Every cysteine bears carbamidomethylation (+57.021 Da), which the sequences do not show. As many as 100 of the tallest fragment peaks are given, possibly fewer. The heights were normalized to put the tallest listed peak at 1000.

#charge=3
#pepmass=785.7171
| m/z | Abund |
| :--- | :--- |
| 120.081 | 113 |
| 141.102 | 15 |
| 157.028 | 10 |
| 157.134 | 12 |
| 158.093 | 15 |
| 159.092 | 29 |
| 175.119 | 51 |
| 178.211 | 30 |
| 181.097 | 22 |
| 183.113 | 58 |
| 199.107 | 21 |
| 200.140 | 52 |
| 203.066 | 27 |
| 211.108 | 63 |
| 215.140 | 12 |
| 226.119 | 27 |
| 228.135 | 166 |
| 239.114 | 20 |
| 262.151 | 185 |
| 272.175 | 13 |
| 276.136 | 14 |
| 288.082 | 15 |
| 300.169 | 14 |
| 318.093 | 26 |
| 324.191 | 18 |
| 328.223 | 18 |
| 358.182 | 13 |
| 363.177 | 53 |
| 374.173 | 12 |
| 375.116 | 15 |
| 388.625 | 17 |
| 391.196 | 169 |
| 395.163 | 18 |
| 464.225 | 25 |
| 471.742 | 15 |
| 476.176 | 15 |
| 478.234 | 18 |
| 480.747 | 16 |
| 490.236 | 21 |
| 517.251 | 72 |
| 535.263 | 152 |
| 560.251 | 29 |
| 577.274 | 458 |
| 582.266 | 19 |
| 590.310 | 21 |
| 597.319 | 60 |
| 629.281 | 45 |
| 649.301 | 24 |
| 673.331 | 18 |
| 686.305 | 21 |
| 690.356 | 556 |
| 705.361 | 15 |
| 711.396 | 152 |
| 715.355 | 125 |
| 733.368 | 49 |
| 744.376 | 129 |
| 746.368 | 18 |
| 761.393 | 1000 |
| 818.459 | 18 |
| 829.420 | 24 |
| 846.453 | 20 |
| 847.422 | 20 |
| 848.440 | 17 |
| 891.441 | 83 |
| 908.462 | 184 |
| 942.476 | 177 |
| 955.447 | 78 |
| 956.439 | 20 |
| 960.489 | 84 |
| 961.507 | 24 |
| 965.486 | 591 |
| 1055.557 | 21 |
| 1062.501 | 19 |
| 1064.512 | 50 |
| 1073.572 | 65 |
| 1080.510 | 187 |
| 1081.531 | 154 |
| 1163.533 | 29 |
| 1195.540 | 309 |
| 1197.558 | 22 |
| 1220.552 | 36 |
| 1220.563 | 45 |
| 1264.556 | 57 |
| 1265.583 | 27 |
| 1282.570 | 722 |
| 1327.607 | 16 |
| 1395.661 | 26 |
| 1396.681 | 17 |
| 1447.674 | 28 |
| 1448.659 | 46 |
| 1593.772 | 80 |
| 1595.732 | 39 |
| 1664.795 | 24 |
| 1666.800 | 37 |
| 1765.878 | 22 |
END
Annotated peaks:
mz,ion
175.119,y1 +R
262.151,y2 +S
391.196,y3 +E
577.274,y4 +W
690.356,y5 +L
761.393,y6 +A
908.462,y7 +F
965.486,y8 +G
1080.510,y9 +D
1195.540,y10 +D
1282.570,y11 +S
1395.661,y12 +I
1593.772,y14 +PT
1664.795,y15 +A
1064.512,y19^2+
228.135,b2 +IN
590.310,b5 +PQH
960.489,b9
480.747,b9^2+
1073.572,b10 +I
1447.674,b14
158.093,y1-NH3
374.173,y3-NH3
560.251,y4-NH3
891.441,y7-NH3
1062.501,y9-H2O
1264.556,y11-H2O
211.108,b2-NH3
744.376,b7-H2O
942.476,b9-H2O
471.742,b9-H2O^2+
1055.557,b10-H2O
200.140,a2
181.097,internal-PT-H2O
199.107,internal-PT
203.066,internal-SD
215.140,internal-TI
226.119,internal-PQ
239.114,internal-HT
272.175,internal-LW-CO
276.136,internal-GFA
288.082,internal-DDG
300.169,internal-LW
318.093,internal-SDD
363.177,internal-PQH
375.116,internal-SDDG
464.225,internal-PQHT
535.263,internal-PQHTA
629.281,internal-PTISDD
120.081,Imm-F
159.092,Imm-W
Ranking:
  INPQHTAPTISDDGFALWESR (prob. 99%)
Mass error: +0.1 ppm | Backbone bonds with an ion: 16 of 20 | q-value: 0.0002 | Source protein: Uncharacterized protein LOC113496731 (LOC113496731, A0A7E5VU32) | Location: 489-509 | Taxon: Trichoplusia ni | Neutral mass: 2354.129 Da

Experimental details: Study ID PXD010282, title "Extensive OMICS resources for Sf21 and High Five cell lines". Organisms in this study: Spodoptera frugiperda and Trichoplusia ni. The sample: strain: High Five; material: cells; extract: tryptic peptides, high pH reversed-phase prefractionated; method: MaxQuant Andromeda peak list, HCD FTMS. The proteins were cleaved with trypsin. Note that fragments of known charge are reported as if singly charged.